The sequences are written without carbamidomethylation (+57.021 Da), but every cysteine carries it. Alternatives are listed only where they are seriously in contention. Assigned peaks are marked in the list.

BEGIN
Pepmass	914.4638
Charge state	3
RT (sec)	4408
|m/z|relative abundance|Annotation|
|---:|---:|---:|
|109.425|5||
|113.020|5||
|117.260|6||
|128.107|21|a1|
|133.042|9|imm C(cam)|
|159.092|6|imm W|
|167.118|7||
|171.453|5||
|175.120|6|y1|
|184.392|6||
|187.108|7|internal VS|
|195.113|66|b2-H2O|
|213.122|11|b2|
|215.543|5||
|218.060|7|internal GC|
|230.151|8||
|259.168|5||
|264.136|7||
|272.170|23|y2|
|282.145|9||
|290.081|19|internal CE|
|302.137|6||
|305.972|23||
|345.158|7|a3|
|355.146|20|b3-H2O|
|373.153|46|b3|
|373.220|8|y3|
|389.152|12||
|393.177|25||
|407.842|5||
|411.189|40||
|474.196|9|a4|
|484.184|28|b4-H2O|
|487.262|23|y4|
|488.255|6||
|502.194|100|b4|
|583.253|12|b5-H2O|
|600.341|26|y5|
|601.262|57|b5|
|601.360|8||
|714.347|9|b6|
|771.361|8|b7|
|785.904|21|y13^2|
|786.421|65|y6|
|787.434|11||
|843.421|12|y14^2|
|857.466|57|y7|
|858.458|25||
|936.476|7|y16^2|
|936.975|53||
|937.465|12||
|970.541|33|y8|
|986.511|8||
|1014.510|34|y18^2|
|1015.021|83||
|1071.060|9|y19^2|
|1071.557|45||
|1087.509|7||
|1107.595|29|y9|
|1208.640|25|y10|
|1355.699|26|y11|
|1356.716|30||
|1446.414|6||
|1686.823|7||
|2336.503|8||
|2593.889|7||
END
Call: [+42.0106]-LGCEVLGVSVDSQFTHLAWINTPR (confidence 85%)
Molecular formula: C122H189N33O37S
Calculated monoisotopic mass: 2740.3643 Da
Precursor mass error: +1.9 ppm
Intensity explained: 63%
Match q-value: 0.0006
Species: Homo sapiens
Precursor neutral mass: 2740.370 Da

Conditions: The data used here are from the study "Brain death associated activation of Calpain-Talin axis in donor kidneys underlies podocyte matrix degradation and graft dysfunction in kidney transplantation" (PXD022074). The sample was sourced from Homo sapiens. Conditions of this sample: run type: fraction series; material: kidney cortex biopsy, pooled; fraction: gel slice 20. Protein digestion was performed with trypsin. Data were collected on Q Exactive HF.